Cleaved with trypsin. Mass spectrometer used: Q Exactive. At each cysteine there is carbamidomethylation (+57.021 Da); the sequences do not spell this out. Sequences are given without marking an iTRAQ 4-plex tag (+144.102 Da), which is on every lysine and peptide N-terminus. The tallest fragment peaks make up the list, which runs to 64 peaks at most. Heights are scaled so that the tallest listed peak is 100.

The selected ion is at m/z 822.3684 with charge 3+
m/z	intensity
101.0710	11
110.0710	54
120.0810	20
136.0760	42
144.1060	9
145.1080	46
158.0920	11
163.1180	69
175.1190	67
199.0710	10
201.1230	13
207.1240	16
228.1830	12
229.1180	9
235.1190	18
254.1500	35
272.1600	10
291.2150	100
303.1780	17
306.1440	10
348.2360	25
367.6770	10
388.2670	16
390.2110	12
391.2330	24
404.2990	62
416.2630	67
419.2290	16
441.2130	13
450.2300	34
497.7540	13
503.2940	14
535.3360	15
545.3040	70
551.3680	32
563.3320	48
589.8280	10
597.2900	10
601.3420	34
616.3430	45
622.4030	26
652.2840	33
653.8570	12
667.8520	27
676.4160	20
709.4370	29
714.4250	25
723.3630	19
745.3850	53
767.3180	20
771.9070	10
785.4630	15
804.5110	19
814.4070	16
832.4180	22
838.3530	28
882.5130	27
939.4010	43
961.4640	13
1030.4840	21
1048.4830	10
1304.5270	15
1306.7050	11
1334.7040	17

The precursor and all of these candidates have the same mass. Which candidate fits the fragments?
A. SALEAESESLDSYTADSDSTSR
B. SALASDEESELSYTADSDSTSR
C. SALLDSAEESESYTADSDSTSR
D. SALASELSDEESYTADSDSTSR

Pick A, SALEAESESLDSYTADSDSTSR.

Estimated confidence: firm
Matched peaks:
m/z 136.0760: imm Y
m/z 145.1080: cleaved tag
m/z 158.0920: y1-NH3
m/z 175.1190: y1
m/z 303.1780: b2
m/z 388.2670: a3
m/z 416.2630: b3
m/z 450.2300: y4
m/z 545.3040: b4
m/z 616.3430: b5
m/z 652.2840: y6
m/z 745.3850: b6
m/z 767.3180: y7
m/z 814.4070: b7-H2O
m/z 832.4180: b7
m/z 838.3530: y8
m/z 939.4010: y9
m/z 961.4640: b8
m/z 1030.4840: b9-H2O
m/z 1048.4830: b9
m/z 1304.5270: y12